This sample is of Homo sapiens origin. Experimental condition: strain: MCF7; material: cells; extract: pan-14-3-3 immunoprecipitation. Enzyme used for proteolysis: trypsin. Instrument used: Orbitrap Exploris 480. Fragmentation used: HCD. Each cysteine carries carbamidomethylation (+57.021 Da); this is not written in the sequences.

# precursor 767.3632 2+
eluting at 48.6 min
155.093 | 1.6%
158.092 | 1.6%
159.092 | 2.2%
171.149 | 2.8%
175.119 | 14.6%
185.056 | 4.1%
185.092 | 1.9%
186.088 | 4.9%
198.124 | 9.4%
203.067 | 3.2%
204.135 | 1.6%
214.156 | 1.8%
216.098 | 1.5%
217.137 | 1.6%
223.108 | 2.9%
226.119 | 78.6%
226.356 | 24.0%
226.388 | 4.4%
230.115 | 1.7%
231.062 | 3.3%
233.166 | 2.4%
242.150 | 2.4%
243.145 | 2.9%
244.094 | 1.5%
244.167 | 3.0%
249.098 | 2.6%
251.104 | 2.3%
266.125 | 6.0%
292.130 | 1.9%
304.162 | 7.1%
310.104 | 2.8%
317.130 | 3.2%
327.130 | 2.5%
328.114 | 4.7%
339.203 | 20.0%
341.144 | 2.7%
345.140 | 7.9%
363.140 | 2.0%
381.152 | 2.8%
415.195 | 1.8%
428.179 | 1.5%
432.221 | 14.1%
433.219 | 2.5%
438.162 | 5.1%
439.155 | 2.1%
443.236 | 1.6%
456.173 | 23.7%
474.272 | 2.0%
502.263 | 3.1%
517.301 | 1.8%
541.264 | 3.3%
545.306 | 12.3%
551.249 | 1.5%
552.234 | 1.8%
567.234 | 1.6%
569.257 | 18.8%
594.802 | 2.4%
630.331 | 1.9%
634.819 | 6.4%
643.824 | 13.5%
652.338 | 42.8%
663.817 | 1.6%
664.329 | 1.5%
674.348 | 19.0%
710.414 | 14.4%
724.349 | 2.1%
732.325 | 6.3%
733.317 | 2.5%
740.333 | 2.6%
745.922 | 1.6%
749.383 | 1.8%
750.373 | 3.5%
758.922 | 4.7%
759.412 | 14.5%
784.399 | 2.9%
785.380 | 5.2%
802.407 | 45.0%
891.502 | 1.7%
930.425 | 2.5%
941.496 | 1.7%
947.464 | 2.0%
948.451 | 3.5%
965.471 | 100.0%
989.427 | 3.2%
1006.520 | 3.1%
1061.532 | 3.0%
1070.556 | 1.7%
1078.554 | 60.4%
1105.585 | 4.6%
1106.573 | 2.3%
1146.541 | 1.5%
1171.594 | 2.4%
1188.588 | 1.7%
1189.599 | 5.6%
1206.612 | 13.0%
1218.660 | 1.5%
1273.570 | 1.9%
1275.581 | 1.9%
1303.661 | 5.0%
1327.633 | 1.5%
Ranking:
* DDPQLYQEIQER	very strong
Modified residues: none
Theoretical neutral mass: 1532.7107 Da
Matched intensity: 74%
Bonds covered: 10 of 11
From protein: Rho guanine nucleotide exchange factor 16 (ARHGEF16, Q5VV41)
Residues: 211-222
Precursor neutral mass: 1532.712 Da
Fragment ions: y1+ (175.119) | y2+ (304.162) | y3+ (432.221) | y4+ (545.306) | y5+ (674.348) | y6+ (802.407) | y7+ (965.471) | y8+ (1078.554) | y9+ (1206.612) | y10+ (1303.661) | y10++ (652.338) | b2+ (231.062) | b3+ (328.114) | b4+ (456.173) | b5+ (569.257) | b6+ (732.325) | b8+ (989.427) | y1-NH3+ (158.092) | y3-NH3+ (415.195) | y6-H2O+ (784.399) | y6-NH3+ (785.380) | y7-H2O+ (947.464) | y7-NH3+ (948.451) | y8-NH3+ (1061.532) | y9-H2O++ (594.802) | y10-NH3++ (643.824) | b3-H2O+ (310.104) | b4-H2O+ (438.162) | b5-H2O+ (551.249) | b5-NH3+ (552.234) | a2+ (203.067) | a4+ (428.179) | a5+ (541.264) | internal-PQ-CO (198.124) | internal-QL-CO (214.156) | internal-PQ (226.119) | internal-QL (242.150) | internal-YQ (292.130) | internal-PQL (339.203) | internal-DPQ (341.144) | internal-PQLY (502.263)